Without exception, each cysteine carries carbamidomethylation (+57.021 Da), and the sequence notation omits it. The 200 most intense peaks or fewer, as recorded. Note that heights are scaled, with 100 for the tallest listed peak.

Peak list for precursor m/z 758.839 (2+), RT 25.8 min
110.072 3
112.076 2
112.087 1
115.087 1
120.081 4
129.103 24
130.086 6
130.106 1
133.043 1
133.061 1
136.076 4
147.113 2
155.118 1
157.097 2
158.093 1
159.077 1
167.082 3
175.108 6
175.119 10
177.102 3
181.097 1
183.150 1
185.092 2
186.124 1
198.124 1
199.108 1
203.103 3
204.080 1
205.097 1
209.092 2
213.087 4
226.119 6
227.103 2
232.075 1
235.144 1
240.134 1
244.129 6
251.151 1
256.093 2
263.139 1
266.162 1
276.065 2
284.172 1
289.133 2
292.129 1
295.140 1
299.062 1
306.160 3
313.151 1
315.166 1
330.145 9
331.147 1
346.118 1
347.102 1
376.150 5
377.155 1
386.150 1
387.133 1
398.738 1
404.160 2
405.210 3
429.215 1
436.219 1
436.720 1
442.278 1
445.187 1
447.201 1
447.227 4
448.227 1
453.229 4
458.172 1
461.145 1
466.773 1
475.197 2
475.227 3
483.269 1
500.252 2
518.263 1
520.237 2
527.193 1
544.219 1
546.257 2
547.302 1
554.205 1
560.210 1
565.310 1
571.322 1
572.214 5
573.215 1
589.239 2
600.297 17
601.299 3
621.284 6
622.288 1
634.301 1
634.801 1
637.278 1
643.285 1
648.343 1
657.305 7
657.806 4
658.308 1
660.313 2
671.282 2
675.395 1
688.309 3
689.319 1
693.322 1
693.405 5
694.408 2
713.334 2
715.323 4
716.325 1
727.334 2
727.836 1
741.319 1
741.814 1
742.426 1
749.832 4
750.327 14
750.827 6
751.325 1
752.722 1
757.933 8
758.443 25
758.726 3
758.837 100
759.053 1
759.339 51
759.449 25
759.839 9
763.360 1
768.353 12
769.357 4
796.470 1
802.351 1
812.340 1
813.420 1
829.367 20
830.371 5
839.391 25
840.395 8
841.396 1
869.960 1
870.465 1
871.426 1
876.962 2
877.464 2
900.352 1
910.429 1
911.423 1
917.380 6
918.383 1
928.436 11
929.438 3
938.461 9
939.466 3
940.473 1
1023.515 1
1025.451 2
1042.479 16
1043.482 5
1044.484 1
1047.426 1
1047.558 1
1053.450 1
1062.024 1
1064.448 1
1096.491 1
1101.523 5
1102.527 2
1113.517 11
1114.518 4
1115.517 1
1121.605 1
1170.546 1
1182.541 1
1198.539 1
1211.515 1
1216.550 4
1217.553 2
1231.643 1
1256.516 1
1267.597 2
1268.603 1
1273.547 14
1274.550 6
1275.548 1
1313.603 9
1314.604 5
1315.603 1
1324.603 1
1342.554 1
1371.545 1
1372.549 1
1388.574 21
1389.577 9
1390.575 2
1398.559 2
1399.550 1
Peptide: KDCANVNDFFMR 99%
Theoretical neutral mass: 1515.6599 Da; Protein: Serine/threonine-protein kinase RIO1 (RIOK1, Q9BRS2); Taxon: Homo sapiens; Stretches of unproven order: none
Assignments: 758.84 [prec++], 759.34 [prec++ iso1], 1388.57 [y11], 829.37 [y6], 600.30 [y4], 1042.48 [y8], 750.33 [prec-NH3++], 1273.55 [y10], 928.44 [y7], 1113.52 [y9], 175.12 [y1], 759.84 [prec++ iso2], 1389.58 [y11 iso1], 226.12 [b2-H2O], 917.38 [b8], 1274.55 [y10 iso1], 244.13 [b2], 750.83 [prec-NH3++ iso1], 572.21 [b5-NH3], 830.37 [y6 iso1], 1043.48 [y8 iso1], 715.32 [y5], 120.08 [Imm-F], 453.23 [y3], 749.83 [prec-H2O++], 1114.52 [y9 iso1], 601.30 [y4 iso1], 929.44 [y7 iso1], 306.16 [y2], 688.31 [b6], 475.20 [b4], 404.16 [b3], 660.31 [a6], 227.10 [b2-NH3], 671.28 [b6-NH3], 1025.45 [y8-NH3], 276.07 [DC internal], 1390.58 [y11 iso2], 289.13 [y2-NH3], 589.24 [b5], 204.08 [CA-CO internal], 751.33 [prec-NH3++ iso2], 1211.52 [b10], 1371.55 [y11-NH3], 346.12 [CAN internal], 387.13 [b3-NH3], 232.08 [CA internal], 918.38 [b8 iso1], 347.10 [DCA internal], 133.04 [Imm-C(cam)], 1064.45 [b9], 386.15 [b3-H2O], 812.34 [y6-NH3], 910.43 [y7-H2O], 900.35 [b8-NH3], 158.09 [y1-NH3], 1256.52 [y10-NH3], 802.35 [b7], 716.33 [y5 iso1], 1275.55 [y10 iso2], 445.19 [CANV internal], 447.20 [a4], 573.22 [b5-NH3 iso1], 637.28 [y10++], 1115.52 [y9 iso2], 461.15 [DCAN internal], 1342.55 [b11], 112.09 [Imm-R-NH3], 1096.49 [y9-NH3], 1372.55 [y11-NH3 iso1], 1044.48 [y8 iso2], 458.17 [b4-NH3], 1047.43 [b9-NH3]

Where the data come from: Organism(s): Homo sapiens. The sample: strain: HEK293T; material: cells; treatment: control immunoprecipitation. Enzyme used for proteolysis: trypsin. Fragmentation method: HCD.